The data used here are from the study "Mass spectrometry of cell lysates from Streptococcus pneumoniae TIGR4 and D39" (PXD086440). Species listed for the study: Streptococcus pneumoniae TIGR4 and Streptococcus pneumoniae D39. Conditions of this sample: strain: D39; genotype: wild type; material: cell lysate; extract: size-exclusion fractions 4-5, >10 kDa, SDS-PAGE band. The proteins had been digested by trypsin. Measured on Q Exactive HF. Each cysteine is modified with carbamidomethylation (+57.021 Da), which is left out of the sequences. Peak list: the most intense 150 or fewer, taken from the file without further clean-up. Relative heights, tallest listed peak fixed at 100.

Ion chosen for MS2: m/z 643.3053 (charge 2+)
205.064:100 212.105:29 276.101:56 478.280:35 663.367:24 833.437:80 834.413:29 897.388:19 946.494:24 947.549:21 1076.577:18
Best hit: M[Oxidation]GALSM[Oxidation]NAGVFR
Est. probability: 90%
Modified residues: oxidation on M1 and oxidation on M6 | Theoretical neutral mass: 1284.5955 Da | Mass error: +0.4 ppm | Cleavages seen: 4 of 11 | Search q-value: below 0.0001 | Protein: Dipeptidase PepV (pepV, A0A0H2ZMN4) | Order taken from the database: M1-G2, L4-M6, N7-A8, G9-R12
Ion assignments: 205.064 b2, 212.105 b3-CH4SO, 276.101 b3, 478.280 y4, 663.367 y6